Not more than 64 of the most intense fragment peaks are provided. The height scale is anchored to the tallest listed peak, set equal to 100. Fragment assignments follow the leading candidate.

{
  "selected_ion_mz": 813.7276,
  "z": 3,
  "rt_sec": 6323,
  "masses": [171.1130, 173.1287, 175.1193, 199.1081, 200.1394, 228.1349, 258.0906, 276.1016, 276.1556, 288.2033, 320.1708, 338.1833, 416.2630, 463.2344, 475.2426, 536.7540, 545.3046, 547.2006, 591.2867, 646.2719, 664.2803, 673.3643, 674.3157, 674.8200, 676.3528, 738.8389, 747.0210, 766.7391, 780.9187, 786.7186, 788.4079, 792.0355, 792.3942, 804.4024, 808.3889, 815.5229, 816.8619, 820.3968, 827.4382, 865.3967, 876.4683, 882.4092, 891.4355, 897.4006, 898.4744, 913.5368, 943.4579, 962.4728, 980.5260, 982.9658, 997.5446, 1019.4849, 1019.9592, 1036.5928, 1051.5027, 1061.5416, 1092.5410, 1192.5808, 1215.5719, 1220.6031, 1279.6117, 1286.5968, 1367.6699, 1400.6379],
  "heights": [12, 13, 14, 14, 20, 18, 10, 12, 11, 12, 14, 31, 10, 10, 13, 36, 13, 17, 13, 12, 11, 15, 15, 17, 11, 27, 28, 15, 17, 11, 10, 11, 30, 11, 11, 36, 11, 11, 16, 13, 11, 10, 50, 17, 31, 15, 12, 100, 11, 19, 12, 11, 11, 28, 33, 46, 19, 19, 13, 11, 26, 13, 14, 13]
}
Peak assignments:
276.1556: y2 +EK
676.3528: y6
876.4683: y8 +SI
1092.5410: y10 +ES
1220.6031: y11 +Q
1367.6699: y12 +F
982.9658: y17^2
1051.5027: y18^2 +H
747.0210: y19^3 +H
338.1833: b3 +SIH
475.2426: b4 +H
788.4079: b7 +ALE
463.2344: b8^2 +H
536.7540: b9^2 +M[Oxidation]
674.3157: b11^2 +FQ
738.8389: b12^2 +E
882.4092: b15^2 +SSI
320.1708: b3-H2O
816.8619: b14-H2O^2
173.1287: a2
792.3942: p-CH4SO^3
674.8200: b11^2 13C
Ranked matches:
1. SIHHALEHM[Oxidation]FQESSITEAVEK	99%
Formula: C105H163N29O36S; Calculated monoisotopic mass: 2438.1536 Da; Precursor error: +3.0 ppm; Bonds covered: 12 of 20; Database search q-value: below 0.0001; Neutral mass: 2438.161 Da; Order taken from the database: S1-I2, A5-E7, S14-I15, T16-V19, E20-K21

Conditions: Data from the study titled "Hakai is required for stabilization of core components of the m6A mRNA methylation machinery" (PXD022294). The biological material was derived from Drosophila melanogaster. The protease used was trypsin. Tandem mass spectra were obtained on Q Exactive Plus by means of HCD fragmentation.